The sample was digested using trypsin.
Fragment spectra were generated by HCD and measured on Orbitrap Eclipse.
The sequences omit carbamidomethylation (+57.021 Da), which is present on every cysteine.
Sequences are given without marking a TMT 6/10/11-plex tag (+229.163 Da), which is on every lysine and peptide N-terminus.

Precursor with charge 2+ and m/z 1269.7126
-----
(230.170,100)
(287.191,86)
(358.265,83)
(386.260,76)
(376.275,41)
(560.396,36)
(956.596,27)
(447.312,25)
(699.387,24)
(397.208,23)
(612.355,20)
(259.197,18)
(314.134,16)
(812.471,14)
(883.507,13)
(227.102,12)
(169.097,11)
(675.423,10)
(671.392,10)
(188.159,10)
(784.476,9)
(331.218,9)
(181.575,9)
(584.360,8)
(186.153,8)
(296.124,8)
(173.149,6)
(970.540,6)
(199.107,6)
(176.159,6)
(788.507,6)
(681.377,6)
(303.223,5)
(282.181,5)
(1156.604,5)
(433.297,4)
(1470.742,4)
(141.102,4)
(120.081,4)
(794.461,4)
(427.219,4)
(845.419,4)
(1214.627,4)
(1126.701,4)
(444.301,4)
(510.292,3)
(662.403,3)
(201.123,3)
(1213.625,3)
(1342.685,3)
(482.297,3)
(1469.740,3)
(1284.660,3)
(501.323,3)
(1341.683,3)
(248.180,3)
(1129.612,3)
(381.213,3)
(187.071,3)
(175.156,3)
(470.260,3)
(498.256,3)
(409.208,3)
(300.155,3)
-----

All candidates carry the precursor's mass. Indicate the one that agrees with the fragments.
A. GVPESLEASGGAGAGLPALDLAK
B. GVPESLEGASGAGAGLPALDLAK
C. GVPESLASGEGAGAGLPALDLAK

C; GVPESLASGEGAGAGLPALDLAK. The b and y ion matches total 17 for A, 17 for B and 19 for C.

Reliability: confident
Explained peaks:
tag ion 230.17
b1 287.19
a2 358.27
b2 386.26
y1 376.28
y3 560.40
y7 956.60
y2 447.31
b5 699.39
internal PALD 397.21
b4 612.36
a1 259.20
internal PES 314.13
b6 812.47
b7 883.51
internal PE 227.10
internal PA 169.10
y4 675.42
a5 671.39
a6 784.48
a4 584.36
internal PES-H2O 296.12
b8 970.54
internal PE-CO 199.11
y5 788.51
b5-H2O 681.38
internal LPA 282.18
b10 1156.60
b15 isotope 1470.74
internal PA-CO 141.10
b6-H2O 794.46
internal PESL 427.22
b11 isotope 1214.63
y9 1126.70
internal PALDL 510.29
internal SL 201.12
b11 1213.63
b13 isotope 1342.69
b15 1469.74
b12 1284.66
b13 1341.68
internal GE 187.07
internal PESLA 498.26
internal ALD 300.16